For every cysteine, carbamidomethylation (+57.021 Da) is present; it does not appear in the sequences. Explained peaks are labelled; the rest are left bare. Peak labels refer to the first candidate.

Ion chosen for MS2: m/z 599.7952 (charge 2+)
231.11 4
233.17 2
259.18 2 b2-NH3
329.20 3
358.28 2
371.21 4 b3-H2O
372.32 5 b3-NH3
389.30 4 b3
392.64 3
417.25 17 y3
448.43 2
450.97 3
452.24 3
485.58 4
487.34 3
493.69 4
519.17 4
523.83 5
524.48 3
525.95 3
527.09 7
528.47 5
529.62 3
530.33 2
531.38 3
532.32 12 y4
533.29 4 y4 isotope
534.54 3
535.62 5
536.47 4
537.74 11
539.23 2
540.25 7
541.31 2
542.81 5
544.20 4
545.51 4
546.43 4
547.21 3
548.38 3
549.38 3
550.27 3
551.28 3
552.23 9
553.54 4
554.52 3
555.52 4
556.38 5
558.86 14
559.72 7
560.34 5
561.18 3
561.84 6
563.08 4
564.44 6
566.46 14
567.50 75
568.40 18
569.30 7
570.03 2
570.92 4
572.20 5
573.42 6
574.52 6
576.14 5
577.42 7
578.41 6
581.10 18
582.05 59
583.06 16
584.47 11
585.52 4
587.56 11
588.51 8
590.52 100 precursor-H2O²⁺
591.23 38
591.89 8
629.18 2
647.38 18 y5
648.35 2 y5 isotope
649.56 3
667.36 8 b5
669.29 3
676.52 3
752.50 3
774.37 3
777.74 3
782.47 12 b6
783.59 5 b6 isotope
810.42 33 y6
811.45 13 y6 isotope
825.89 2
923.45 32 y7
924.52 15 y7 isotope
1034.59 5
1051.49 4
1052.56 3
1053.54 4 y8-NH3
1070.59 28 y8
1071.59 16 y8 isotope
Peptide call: KFLYDDNQR
Match probability: 0.99
Theoretical neutral mass: 1197.5778 Da; Mass error: -1.7 ppm; Explained intensity: 37%; Bond coverage: 6 of 8; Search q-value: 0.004; Measured neutral mass: 1197.576 Da; Cleavage: one end was not made by the enzyme; Stretches of unproven order: N7-R9

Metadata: Species: Homo sapiens. Conditions of this sample: strain: HEK293 (protein source); material: recombinant deubiquitinated TOP2B protein, gel band; method: nano C18 LC-MS/MS, LTQ-Orbitrap Velos Pro, CID top-10. Protein cleavage by trypsin. Tandem mass spectra were obtained by CID. MS2 resolution: low (0.5 m/z tolerance).